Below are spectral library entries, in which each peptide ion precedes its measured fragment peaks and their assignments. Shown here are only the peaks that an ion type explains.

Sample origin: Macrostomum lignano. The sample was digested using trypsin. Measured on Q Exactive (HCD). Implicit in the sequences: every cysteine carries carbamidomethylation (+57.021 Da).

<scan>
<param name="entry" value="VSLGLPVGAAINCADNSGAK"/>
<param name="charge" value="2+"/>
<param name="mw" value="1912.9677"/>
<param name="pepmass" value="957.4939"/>
<mz>129.1025 130.0866 133.0431 147.1130 159.1127 169.0972 187.1080 200.1034 201.1237 216.0984 228.1343 254.1506 258.1452 268.1649 282.1811 284.1973 299.1714 300.1915 313.1866 325.1868 329.2184 339.2034 357.2129 362.2030 367.2332 371.2292 396.2247 442.3026 452.2871 470.2958 476.2468 509.3085 591.2733 662.3091 722.8459 822.3389 936.3859 1049.4615 1120.5001 1191.5404 1248.5632 1347.6200 1427.6504 1444.6865</mz>
<intensity>627 94 92 133 114 112 252 127 318 103 94 264 818 102 200 116 135 117 87 329 166 343 550 90 92 539 493 520 196 138 337 195 241 242 458 291 719 275 224 180 666 109 167 999</intensity>
<ann>"y1-H2O" "y1-NH3" "imm C(cam)" "y1" "a2" "b2-H2O" "b2" "internal GAA" "y2-NH3" "internal SGA" "internal VGA" "internal PVG" "y3-NH3" "internal GLP" "b3-H2O" "internal LGL" "internal AIN" "b3" "internal GAAI" "internal PVGA" "a4" "b4-H2O" "b4" "y4" "internal GLPV" "internal SLGL" "internal PVGAA" "a5" "b5-H2O" "b5" "y5" "internal PVGAAI" "y6" "y7" "y15++" "y8" "y9" "y10" "y11" "y12" "y13" "y14" "y15-NH3" "y15"</ann>
</scan>
Certainty: 0.99